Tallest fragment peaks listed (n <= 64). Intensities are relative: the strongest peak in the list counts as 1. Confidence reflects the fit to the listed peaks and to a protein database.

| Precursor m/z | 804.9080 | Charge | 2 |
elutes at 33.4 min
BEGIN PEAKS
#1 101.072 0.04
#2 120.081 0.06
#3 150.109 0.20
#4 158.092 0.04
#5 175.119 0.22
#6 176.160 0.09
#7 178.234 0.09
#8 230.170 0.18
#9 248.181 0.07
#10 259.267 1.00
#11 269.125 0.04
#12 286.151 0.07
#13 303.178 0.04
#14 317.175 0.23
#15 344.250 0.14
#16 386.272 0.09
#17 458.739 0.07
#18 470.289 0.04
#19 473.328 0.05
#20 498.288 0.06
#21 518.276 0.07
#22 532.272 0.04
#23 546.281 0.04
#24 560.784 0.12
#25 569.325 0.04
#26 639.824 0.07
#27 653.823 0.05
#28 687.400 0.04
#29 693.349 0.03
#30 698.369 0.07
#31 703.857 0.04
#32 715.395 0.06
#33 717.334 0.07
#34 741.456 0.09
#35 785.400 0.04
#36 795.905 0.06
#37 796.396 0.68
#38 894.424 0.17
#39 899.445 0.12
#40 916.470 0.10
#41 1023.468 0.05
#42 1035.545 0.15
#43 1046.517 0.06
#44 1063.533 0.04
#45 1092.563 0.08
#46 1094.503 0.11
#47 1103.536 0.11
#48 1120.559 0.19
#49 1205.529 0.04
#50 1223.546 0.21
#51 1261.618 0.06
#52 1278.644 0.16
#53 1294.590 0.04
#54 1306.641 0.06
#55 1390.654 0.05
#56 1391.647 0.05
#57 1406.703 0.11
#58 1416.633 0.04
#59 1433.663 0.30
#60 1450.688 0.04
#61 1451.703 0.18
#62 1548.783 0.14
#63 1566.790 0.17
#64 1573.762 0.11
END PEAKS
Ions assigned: 175.119 (y(1)) | 303.178 (y(2)) | 546.281 (y(4)) | 693.349 (y(5)) | 894.424 (y(7)) | 1023.468 (y(8)) | 1094.503 (y(9)) | 1223.546 (y(10)) | 386.272 (b(1)) | 715.395 (b(4)) | 916.470 (b(6)) | 458.739 (b(6)^2) | 1063.533 (b(7)) | 532.272 (b(7)^2) | 1120.559 (b(8)) | 560.784 (b(8)^2) | 1306.641 (b(9)) | 653.823 (b(9)^2) | 158.092 (y(1)-NH3) | 286.151 (y(2)-NH3) | 1205.529 (y(10)-H2O) | 498.288 (b(2)-NH3) | 569.325 (b(3)-NH3) | 698.369 (b(4)-NH3) | 785.400 (b(5)-NH3) | 899.445 (b(6)-NH3) | 1046.517 (b(7)-NH3) | 1103.536 (b(8)-NH3) | 687.400 (a(4)) | 1035.545 (a(7)) | 1092.563 (a(8)) | 1278.644 (a(9)) | 795.905 (prec-H2O^2) | 796.396 (prec-NH3^2) | 101.072 (imm Q) | 120.081 (imm F) | 230.170 (cleaved tag)
Potential peptides:
1) (+229.16)-REAESNFGWQR	very high, 99%
Modified residues: a TMT 6/10/11-plex tag on the N-terminus; Molecular formula: C67[13C]4H106N21[15N]O21; Intensity explained: 51%; Cleavages seen: 9 of 10; Organism: Bacillus subtilis; Order not fixed by the main ion series: S5-N6

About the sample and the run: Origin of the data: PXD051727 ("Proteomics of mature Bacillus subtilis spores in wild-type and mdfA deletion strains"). The specimen is from Bacillus subtilis PY79. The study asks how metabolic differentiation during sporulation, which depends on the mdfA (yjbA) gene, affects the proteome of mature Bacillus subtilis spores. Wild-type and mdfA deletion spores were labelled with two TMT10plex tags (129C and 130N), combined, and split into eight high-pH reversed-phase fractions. Sample details: strain: PY79; material: mature spores; extract: high pH reversed-phase peptide fraction; fraction: 3. Proteins were cut into peptides with trypsin. Which instrument? Orbitrap Fusion.